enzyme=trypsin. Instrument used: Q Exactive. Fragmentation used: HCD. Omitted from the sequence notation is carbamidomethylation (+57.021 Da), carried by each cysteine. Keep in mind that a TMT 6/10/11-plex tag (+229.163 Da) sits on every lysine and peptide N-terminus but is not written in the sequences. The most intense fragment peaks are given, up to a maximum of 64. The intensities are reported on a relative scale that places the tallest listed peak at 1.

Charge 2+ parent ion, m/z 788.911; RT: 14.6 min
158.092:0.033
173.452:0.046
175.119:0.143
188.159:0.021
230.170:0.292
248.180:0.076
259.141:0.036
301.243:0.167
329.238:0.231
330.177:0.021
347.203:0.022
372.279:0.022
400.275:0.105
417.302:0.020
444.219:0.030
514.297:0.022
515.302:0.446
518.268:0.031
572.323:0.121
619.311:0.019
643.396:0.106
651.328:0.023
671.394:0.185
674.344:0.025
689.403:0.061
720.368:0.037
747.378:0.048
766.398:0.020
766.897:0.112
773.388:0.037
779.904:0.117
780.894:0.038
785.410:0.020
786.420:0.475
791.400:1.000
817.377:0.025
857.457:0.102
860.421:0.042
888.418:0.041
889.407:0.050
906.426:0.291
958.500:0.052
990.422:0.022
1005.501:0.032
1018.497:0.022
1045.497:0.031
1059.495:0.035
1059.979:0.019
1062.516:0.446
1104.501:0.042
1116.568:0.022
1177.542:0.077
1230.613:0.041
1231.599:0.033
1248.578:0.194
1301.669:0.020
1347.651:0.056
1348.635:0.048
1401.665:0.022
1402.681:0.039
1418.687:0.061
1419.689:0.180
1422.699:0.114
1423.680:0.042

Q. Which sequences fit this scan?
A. VADGVN[+0.9840]ATTGNATR
Certainty: 99%
Other possibilities: none

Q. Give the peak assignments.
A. y_1-NH3 at 158.092; y_1 at 175.119; intact tag at 230.170; y_2-NH3 at 259.141; a_1 at 301.243; b_1 at 329.238; y_3-NH3 at 330.177; y_3 at 347.203; a_2 at 372.279; b_2 at 400.275; y_4-NH3 at 444.219; b_3 at 515.302; y_5 at 518.268; b_4 at 572.323; y_6 at 619.311; a_5 at 643.396; b_5 at 671.394; y_7 at 720.368; y_8-H2O at 773.388; precursor-H2O²⁺ at 779.904; b_6 at 786.420; y_8 at 791.400; b_7 at 857.457; y_9-H2O at 888.418; y_9-NH3 at 889.407; y_9 at 906.426; b_8 at 958.500; y_10 at 1005.501; y_11-NH3 at 1045.497; y_11 at 1062.516; b_10 at 1116.568; y_12 at 1177.542; b_11 at 1230.613; y_13 at 1248.578

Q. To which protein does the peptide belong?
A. Thylakoid lumenal 15 kDa protein 1, chloroplastic (At2g44920, O22160), residues 205 to 218; number of other genes with the same peptide: 1.

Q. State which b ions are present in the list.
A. b1, b2, b3, b4, b5, b6, b7, b8, b10 and b11.